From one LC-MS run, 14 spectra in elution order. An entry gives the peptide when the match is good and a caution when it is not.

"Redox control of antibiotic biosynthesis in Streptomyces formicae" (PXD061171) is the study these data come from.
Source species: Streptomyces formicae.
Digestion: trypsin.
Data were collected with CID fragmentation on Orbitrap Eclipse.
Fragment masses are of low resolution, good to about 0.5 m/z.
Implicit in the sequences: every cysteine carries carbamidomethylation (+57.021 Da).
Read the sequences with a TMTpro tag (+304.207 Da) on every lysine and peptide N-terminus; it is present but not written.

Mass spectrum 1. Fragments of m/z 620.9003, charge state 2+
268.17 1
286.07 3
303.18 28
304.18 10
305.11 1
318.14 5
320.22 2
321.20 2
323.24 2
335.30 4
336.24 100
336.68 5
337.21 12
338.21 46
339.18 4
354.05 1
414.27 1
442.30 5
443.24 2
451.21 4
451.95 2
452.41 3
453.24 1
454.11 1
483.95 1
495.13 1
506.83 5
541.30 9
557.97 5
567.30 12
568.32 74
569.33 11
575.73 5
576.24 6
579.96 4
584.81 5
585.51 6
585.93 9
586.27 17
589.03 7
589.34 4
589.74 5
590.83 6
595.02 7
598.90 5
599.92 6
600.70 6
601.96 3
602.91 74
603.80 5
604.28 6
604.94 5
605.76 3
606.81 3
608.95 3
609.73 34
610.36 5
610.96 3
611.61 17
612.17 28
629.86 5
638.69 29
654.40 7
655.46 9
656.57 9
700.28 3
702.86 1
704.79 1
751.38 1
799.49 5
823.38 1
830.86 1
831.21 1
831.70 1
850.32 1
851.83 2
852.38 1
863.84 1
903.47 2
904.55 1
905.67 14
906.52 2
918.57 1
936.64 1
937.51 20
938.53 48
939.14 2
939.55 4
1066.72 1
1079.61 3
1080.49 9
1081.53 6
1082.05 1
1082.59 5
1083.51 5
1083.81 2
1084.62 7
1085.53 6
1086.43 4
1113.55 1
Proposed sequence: no reliable match

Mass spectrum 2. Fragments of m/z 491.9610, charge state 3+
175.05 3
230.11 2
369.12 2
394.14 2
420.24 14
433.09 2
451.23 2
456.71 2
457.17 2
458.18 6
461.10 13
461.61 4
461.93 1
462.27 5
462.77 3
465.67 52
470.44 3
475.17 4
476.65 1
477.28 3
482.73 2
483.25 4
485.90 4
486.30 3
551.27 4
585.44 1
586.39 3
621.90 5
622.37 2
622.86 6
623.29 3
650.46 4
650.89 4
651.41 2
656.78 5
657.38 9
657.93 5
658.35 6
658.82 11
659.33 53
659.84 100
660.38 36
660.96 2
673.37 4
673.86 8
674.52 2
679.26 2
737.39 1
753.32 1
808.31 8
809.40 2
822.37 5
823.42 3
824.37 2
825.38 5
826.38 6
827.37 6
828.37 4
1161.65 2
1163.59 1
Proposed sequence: KGETFAGR
Estimated probability: 60%
Other possibilities: another sequence or form (40%)
Labelled peaks: [(621.90, "b6^2"), (650.46, "b7^2"), (551.27, "y5"), (175.05, "y1"), (586.39, "b5^2")]

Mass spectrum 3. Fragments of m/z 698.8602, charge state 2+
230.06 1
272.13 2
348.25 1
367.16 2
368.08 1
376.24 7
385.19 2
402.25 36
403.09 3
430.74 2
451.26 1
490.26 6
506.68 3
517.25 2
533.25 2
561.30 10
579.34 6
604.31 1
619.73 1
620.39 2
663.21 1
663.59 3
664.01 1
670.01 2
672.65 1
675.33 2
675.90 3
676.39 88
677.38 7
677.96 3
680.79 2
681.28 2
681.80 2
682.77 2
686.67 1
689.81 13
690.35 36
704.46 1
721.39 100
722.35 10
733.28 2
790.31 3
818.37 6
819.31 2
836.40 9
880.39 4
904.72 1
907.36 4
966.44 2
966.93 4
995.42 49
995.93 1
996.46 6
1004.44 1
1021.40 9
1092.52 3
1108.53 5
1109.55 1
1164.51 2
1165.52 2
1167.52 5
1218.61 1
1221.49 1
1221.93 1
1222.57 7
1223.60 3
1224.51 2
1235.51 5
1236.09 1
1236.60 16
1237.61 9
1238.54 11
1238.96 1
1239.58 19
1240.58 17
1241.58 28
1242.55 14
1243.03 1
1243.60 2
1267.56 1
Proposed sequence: no reliable match

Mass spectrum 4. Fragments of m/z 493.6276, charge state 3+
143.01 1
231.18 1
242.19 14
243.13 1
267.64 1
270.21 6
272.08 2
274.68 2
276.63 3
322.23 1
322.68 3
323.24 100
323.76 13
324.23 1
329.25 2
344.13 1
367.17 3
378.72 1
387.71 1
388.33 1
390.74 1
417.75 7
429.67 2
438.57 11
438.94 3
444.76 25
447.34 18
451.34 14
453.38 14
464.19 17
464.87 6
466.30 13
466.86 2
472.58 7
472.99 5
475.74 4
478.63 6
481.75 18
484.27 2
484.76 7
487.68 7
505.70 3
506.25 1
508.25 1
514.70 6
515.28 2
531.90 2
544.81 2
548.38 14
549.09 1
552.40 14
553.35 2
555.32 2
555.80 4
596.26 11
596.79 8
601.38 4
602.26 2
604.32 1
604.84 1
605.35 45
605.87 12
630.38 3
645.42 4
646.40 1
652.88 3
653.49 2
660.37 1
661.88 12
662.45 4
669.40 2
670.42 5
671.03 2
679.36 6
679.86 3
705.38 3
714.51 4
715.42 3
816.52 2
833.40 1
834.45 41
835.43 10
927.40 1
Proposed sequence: no confident match

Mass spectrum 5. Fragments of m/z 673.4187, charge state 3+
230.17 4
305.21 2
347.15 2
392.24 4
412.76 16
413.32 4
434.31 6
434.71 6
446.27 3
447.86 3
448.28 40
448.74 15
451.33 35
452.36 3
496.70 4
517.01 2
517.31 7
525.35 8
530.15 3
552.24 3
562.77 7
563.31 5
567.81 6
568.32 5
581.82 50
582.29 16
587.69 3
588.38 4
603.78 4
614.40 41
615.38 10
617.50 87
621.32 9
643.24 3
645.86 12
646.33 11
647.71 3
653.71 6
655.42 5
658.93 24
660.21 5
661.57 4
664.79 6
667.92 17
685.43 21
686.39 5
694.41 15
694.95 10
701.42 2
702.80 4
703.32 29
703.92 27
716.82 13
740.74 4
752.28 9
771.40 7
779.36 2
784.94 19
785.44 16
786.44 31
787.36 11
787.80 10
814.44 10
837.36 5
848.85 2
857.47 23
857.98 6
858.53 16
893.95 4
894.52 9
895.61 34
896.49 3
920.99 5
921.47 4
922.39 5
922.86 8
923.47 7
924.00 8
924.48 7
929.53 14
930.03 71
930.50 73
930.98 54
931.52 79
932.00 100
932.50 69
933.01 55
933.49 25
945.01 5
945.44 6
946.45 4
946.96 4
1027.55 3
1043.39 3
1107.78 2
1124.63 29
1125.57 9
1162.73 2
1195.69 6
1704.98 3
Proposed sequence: unknown

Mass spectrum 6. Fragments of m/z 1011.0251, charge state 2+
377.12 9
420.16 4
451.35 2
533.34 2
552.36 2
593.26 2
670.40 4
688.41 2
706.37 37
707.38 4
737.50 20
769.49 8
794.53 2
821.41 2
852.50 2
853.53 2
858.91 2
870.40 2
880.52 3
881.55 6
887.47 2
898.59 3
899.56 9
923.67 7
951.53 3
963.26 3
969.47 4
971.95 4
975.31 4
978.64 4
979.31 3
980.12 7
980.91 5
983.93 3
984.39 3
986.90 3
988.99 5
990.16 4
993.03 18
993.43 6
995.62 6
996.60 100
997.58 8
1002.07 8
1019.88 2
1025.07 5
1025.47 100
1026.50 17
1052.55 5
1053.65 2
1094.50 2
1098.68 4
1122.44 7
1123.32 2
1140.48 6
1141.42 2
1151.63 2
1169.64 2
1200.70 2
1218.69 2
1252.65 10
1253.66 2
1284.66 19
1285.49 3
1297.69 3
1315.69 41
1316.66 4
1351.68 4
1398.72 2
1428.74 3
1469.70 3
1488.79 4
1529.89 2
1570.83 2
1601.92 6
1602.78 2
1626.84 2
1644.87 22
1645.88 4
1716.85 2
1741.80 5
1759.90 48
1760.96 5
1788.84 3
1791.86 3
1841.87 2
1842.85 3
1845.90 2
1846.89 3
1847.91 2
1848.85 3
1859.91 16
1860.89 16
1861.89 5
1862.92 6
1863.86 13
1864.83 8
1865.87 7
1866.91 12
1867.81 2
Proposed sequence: unidentified

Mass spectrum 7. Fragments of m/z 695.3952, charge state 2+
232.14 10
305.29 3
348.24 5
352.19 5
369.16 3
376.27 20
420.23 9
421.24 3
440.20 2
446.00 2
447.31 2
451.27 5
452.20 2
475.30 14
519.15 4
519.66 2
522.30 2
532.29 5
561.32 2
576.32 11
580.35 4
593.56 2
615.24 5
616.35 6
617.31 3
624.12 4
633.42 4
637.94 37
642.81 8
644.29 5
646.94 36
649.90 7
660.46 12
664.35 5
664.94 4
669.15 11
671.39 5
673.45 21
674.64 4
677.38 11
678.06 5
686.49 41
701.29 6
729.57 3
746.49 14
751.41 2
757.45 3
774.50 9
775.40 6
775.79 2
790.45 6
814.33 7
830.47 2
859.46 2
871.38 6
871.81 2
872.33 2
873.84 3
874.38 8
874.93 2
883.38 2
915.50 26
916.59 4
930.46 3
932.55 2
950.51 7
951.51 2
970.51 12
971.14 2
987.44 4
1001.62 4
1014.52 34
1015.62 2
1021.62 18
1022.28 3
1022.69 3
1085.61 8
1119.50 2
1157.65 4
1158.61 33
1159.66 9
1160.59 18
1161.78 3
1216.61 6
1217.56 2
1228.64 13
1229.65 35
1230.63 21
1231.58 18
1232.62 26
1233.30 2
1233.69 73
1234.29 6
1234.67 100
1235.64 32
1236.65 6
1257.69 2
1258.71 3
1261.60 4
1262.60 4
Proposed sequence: not identified

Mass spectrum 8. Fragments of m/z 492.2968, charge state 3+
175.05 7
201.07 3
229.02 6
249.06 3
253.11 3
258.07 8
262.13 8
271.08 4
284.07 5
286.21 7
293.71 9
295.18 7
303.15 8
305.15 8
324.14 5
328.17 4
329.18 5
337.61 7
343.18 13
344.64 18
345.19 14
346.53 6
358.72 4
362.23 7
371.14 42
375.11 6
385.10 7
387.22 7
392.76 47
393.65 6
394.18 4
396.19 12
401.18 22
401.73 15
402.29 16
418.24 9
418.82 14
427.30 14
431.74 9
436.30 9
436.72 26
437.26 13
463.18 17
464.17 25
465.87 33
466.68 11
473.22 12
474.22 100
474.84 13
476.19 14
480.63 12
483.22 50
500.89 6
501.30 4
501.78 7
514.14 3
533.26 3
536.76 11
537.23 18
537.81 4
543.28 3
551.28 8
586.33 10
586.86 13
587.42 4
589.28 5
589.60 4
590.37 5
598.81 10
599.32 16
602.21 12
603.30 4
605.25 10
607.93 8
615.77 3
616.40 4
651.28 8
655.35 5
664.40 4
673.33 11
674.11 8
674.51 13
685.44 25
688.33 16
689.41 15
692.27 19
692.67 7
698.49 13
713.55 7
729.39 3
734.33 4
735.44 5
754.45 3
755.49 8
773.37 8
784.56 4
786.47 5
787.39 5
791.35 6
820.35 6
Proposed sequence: not identified

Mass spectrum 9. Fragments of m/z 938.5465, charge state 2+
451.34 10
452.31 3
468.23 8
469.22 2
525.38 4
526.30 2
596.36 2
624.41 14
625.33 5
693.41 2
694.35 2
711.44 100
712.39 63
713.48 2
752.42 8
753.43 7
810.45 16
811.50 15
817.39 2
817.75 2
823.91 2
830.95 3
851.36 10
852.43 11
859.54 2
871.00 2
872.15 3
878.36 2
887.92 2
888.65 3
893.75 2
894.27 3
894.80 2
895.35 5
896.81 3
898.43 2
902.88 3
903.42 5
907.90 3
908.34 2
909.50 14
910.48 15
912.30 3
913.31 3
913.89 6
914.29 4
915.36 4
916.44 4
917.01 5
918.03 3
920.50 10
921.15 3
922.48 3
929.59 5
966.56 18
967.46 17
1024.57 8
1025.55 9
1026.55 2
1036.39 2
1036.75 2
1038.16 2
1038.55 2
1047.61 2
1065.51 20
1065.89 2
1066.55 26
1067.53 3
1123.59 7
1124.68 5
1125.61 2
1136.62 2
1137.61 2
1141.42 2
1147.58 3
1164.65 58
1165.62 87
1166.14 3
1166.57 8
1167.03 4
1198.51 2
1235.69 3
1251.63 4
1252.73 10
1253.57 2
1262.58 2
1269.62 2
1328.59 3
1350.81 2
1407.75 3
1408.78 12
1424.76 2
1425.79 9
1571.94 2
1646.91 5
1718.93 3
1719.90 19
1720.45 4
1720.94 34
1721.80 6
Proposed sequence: YGVQVDVVPYK selected as M+1
Estimated probability: 90%
Labelled peaks: [(711.44, "y3"), (1164.65, "b8"), (1065.51, "b7"), (966.56, "b6"), (810.45, "y4"), (624.41, "b3"), (909.50, "y5"), (451.34, "y1"), (851.36, "b5"), (1024.57, "y6"), (752.42, "b4"), (468.23, "b1"), (1123.59, "y7"), (1124.68, "y7 13C"), (625.33, "b3 13C"), (525.38, "b2"), (1251.63, "y8"), (452.31, "y1 13C"), (1147.58, "b8-NH3"), (1136.62, "a8"), (469.22, "b1 13C"), (1047.61, "b7-H2O"), (1424.76, "b10"), (526.30, "b2 13C"), (693.41, "y3-H2O")]

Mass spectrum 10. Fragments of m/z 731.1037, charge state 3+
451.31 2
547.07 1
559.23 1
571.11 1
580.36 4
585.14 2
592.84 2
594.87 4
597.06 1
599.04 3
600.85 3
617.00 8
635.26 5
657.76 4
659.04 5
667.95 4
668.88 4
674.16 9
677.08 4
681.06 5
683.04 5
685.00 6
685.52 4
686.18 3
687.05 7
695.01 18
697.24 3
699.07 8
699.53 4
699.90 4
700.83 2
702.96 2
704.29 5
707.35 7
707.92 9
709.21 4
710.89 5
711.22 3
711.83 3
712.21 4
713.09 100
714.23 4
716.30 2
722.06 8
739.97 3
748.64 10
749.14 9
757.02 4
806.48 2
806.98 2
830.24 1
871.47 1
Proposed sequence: unknown

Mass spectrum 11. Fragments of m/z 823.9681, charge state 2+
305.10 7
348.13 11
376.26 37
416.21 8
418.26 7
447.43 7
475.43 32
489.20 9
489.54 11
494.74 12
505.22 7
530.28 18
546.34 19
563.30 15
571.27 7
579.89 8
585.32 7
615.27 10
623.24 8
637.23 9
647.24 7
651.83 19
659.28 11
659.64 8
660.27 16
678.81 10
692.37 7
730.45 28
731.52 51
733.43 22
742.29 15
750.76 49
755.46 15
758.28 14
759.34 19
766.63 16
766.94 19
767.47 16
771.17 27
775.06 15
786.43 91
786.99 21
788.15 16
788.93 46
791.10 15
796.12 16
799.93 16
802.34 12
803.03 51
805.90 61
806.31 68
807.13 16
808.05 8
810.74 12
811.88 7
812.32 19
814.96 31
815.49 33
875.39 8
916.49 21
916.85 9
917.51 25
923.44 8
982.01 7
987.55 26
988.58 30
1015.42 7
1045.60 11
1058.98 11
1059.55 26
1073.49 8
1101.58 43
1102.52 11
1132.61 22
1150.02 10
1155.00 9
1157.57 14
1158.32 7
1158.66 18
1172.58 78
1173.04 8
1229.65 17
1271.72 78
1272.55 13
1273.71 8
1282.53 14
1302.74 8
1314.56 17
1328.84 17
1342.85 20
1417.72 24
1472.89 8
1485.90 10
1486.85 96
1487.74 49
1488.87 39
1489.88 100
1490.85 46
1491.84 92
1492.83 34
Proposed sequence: AVANAWAAVAVGSR
Estimated probability: 90%
Labelled peaks: [(1172.58, "y12"), (1271.72, "y13"), (731.52, "b5"), (1101.58, "y11"), (376.26, "b1"), (475.43, "b2"), (814.96, "precursor-H2O^2"), (988.58, "b7"), (730.45, "y8"), (1059.55, "b8"), (987.55, "y10"), (917.51, "b6"), (916.49, "y9"), (546.34, "b3"), (1158.66, "b9"), (1328.84, "b11"), (1229.65, "b10"), (1272.55, "y13 13C"), (659.28, "y7"), (1102.52, "y11 13C"), (489.20, "y5"), (1472.89, "b13"), (418.26, "y4"), (447.43, "a2"), (571.27, "y6-NH3")]

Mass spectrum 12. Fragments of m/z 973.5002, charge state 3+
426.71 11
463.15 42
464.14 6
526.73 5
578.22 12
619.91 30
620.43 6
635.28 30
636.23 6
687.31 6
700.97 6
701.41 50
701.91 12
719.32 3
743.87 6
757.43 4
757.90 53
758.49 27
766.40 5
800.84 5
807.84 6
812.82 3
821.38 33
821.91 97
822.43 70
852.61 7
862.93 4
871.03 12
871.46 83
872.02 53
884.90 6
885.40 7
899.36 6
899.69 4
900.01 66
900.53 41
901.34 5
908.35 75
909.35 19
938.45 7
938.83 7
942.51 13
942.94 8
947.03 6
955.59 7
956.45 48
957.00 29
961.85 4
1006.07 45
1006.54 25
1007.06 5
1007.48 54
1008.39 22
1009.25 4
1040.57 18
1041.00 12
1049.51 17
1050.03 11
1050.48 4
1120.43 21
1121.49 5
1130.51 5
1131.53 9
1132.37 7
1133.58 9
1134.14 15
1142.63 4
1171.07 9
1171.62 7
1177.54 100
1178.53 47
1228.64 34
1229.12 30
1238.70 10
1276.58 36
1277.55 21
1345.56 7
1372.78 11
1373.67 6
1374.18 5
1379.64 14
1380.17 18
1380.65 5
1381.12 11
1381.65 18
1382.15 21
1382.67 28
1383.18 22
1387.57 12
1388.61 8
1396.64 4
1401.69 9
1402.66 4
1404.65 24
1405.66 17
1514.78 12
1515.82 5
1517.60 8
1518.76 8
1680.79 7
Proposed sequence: unknown

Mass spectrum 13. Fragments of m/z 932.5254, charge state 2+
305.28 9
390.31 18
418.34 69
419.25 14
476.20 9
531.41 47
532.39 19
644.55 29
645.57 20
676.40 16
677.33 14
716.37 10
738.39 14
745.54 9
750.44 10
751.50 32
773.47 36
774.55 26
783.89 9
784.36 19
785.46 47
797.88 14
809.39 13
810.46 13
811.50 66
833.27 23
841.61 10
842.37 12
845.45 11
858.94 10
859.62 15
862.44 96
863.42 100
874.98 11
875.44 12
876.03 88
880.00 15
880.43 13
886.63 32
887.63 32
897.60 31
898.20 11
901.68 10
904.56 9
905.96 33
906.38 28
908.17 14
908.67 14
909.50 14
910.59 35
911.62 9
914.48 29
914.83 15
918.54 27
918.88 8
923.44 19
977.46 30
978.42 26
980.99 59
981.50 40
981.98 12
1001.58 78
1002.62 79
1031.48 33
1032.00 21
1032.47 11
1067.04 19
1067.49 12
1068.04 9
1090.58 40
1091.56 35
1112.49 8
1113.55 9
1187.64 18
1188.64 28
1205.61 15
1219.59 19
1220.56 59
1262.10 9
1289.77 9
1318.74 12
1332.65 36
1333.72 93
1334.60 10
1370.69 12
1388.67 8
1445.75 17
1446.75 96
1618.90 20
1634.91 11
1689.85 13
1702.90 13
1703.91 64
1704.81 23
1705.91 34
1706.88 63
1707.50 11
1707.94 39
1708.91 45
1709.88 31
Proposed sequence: no reliable match

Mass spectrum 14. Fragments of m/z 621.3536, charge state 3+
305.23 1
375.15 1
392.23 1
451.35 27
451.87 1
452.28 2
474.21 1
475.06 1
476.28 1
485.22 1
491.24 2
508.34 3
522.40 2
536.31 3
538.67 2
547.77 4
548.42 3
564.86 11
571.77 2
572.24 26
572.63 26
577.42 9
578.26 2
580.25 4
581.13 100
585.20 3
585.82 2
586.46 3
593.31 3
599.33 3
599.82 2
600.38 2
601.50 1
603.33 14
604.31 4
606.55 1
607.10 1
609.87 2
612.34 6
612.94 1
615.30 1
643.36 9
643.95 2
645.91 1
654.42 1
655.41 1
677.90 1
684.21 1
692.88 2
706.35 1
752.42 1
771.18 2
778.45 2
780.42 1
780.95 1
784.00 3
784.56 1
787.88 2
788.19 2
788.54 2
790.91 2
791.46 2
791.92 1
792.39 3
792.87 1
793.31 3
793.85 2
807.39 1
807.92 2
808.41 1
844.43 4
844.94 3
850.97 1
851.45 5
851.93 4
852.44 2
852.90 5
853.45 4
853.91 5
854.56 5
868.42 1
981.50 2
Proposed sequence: no confident match